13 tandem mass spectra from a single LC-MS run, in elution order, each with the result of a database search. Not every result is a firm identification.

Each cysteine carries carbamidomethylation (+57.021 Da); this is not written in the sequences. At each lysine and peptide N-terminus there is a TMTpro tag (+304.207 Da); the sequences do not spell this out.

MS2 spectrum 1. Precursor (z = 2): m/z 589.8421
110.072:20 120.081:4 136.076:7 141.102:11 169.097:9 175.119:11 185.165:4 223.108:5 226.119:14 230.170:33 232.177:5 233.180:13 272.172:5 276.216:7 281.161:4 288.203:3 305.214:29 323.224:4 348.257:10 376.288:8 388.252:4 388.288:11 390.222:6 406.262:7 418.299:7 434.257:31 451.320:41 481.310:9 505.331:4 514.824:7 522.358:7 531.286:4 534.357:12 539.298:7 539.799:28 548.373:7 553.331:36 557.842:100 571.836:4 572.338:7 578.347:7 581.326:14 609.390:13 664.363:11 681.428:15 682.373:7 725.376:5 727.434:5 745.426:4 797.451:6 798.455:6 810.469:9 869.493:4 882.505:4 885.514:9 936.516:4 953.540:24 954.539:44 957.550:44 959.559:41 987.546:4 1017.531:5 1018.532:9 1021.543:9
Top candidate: not identified

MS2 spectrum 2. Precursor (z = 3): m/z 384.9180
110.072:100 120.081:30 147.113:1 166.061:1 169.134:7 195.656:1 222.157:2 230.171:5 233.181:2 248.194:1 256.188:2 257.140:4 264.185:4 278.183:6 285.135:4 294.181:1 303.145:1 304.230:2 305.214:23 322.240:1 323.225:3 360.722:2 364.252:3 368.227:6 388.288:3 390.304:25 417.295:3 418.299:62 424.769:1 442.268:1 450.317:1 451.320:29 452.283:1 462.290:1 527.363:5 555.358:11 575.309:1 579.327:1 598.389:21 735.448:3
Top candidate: no confident match

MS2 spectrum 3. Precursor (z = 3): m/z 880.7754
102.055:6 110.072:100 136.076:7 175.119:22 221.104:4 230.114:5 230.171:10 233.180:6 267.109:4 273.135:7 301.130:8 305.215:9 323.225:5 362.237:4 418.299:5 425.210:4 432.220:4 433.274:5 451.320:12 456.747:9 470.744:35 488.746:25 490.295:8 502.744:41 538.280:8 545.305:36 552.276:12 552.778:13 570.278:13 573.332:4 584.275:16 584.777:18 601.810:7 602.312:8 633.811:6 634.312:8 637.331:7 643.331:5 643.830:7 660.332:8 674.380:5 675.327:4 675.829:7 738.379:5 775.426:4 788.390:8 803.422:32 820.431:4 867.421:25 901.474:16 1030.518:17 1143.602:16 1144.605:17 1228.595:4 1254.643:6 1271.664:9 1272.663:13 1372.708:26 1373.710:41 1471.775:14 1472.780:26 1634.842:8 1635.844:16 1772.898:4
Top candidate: unassigned

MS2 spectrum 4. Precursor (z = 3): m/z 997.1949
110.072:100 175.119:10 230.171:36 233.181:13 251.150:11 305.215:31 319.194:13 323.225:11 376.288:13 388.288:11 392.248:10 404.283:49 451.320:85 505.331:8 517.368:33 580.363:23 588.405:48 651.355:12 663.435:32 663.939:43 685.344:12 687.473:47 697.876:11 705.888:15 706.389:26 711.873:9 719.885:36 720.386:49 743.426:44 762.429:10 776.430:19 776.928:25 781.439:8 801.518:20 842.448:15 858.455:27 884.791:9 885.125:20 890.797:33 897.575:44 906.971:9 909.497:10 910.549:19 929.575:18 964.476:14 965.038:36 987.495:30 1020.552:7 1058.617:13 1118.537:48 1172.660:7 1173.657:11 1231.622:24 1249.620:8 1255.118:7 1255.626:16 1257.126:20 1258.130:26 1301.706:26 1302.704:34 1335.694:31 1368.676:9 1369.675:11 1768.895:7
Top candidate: no reliable match

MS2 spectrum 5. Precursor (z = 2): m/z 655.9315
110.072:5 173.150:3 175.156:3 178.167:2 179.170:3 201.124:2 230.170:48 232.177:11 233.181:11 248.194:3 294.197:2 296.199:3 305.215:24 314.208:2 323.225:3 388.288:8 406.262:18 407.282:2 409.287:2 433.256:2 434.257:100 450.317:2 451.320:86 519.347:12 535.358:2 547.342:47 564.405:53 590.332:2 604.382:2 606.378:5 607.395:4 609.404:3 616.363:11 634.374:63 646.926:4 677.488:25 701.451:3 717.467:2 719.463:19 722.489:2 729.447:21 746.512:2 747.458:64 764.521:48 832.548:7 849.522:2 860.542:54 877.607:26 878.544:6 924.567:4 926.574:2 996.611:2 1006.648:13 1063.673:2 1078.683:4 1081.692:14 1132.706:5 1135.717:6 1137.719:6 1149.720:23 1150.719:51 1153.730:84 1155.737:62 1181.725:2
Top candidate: no reliable match

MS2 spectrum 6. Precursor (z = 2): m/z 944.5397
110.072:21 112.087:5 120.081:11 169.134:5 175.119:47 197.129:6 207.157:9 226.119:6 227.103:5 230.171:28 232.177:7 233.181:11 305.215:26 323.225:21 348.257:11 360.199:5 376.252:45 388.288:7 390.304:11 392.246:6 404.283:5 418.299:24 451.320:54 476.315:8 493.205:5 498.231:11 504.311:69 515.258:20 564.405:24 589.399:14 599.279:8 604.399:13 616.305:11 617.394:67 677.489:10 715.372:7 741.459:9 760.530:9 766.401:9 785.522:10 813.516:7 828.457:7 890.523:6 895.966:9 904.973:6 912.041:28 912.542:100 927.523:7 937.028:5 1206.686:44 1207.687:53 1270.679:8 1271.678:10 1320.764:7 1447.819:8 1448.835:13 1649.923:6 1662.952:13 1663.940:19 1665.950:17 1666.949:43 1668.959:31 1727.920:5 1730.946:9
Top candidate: not identified

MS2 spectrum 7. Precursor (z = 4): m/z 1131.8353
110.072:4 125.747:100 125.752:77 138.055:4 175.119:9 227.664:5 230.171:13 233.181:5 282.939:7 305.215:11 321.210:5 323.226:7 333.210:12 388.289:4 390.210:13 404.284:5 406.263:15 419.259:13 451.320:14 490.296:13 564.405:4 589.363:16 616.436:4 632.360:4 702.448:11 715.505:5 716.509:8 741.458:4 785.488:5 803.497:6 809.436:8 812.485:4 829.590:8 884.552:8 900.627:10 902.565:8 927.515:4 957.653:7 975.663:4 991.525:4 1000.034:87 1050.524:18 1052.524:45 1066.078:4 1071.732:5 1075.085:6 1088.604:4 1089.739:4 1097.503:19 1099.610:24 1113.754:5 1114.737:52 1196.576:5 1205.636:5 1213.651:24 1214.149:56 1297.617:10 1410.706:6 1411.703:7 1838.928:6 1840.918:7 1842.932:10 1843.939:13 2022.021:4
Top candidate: unassigned

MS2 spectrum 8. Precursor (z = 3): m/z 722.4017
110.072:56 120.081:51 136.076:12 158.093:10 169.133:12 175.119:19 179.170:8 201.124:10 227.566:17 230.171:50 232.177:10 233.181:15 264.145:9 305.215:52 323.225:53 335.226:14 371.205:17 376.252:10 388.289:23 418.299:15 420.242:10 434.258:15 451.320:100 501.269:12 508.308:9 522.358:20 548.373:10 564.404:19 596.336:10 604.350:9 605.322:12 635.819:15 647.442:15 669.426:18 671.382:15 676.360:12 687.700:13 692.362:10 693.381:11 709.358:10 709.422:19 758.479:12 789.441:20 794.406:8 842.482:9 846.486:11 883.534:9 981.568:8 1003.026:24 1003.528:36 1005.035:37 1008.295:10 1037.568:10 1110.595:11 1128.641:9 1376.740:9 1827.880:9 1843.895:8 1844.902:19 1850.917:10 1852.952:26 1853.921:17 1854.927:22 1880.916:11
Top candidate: not identified

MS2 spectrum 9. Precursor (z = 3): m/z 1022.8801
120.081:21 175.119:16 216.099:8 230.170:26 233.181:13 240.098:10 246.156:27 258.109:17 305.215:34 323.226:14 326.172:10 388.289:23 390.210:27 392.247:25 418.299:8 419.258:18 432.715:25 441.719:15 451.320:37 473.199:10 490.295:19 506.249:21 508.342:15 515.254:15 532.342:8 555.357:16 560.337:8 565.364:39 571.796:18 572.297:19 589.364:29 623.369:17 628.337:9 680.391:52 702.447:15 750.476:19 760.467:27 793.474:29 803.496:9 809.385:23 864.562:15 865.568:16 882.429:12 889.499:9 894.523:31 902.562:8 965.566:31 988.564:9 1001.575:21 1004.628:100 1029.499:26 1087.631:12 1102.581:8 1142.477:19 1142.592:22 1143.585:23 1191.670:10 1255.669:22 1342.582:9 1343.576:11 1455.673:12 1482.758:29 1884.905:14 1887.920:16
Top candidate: unidentified

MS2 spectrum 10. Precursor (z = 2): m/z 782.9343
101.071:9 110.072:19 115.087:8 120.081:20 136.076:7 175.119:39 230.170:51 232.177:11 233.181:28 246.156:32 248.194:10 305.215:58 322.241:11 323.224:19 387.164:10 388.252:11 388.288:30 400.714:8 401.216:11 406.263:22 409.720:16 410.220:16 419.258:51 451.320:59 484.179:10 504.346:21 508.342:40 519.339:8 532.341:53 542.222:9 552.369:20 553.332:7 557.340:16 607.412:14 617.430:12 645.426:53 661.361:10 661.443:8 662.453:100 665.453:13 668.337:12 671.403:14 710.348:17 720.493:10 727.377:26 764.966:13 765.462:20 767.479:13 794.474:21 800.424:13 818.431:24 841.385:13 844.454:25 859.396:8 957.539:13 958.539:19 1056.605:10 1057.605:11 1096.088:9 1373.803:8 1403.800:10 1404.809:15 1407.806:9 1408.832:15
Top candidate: no reliable match

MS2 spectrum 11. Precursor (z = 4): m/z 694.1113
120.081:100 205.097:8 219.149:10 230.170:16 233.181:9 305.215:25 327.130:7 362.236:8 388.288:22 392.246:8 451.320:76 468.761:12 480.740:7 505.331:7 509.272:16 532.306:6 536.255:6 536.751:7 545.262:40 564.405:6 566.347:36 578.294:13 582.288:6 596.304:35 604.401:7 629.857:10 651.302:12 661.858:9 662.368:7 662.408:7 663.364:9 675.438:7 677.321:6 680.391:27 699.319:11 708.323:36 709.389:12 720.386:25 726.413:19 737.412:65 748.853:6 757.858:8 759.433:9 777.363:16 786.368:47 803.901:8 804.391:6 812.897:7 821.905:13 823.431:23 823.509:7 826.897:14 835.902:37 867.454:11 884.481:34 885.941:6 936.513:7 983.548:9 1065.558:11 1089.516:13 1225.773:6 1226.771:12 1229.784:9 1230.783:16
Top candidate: none found

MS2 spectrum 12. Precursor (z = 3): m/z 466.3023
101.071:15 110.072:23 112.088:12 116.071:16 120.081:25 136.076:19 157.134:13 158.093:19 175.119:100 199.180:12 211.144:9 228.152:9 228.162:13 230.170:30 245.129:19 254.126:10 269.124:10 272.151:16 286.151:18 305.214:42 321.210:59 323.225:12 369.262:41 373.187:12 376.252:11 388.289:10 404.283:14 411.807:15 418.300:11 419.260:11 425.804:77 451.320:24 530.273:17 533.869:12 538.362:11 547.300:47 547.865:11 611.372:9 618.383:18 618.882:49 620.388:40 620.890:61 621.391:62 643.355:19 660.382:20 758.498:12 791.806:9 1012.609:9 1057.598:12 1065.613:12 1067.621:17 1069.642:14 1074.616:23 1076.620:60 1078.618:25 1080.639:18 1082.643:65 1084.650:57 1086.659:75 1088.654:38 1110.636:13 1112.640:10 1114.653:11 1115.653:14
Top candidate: no confident match

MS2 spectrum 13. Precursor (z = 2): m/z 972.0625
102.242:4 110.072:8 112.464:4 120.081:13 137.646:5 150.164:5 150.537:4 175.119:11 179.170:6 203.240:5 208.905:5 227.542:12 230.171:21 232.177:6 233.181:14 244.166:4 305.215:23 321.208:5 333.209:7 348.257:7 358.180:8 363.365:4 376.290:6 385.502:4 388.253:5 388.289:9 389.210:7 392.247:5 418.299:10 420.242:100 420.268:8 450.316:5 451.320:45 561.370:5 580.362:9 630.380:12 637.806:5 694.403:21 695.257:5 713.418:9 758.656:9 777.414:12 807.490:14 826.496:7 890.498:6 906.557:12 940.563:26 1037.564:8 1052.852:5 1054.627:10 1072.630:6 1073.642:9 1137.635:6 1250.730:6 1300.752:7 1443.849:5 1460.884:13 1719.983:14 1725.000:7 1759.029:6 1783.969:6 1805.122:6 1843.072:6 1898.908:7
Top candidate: DPLM(ox)IFVLNEK
Probability correct: 99%
Modifications: oxidation on M4 | Share of listed intensity explained: 47% | Protein: Sacsin (SACS, Q9NZJ4) | Residues whose order the peaks leave open: P2-L3
Matched peaks:
102.242 4 n/a
110.072 8 n/a
112.464 4 n/a
120.081 13 imm. F
137.646 5 n/a
150.164 5 n/a
150.537 4 n/a
175.119 11 n/a
179.170 6 n/a
203.240 5 n/a
208.905 5 n/a
227.542 12 n/a
230.171 21 n/a
232.177 6 n/a
233.181 14 n/a
244.166 4 n/a
305.215 23 intact tag
321.208 5 n/a
333.209 7 n/a
348.257 7 n/a
358.180 8 internal PLM(ox)
363.365 4 n/a
376.290 6 n/a
385.502 4 n/a
388.253 5 n/a
388.289 9 n/a
389.210 7 n/a
392.247 5 a1
418.299 10 n/a
420.242 100 b1
420.268 8 n/a
450.316 5 n/a
451.320 45 y1
561.370 5 n/a
580.362 9 y2
630.380 12 b3
637.806 5 n/a
694.403 21 y3
695.257 5 n/a
713.418 9 b4-CH4SO
758.656 9 n/a
777.414 12 b4
807.490 14 y4
826.496 7 b5-CH4SO
890.498 6 b5
906.557 12 y5
940.563 26 n/a
1037.564 8 b6
1052.852 5 n/a
1054.627 10 n/a
1072.630 6 b7-CH4SO
1073.642 9 n/a
1137.635 6 n/a
1250.730 6 n/a
1300.752 7 n/a
1443.849 5 n/a
1460.884 13 n/a
1719.983 14 n/a
1725.000 7 n/a
1759.029 6 n/a
1783.969 6 n/a
1805.122 6 n/a
1843.072 6 n/a
1898.908 7 n/a

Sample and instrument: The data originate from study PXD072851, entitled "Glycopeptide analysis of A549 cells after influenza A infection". Sample conditions: organism: Homo sapiens; influenza A virus; strain: A549; material: cells; fraction: F14. Peptides were produced with trypsin as the protease. Spectra were acquired by HCD fragmentation.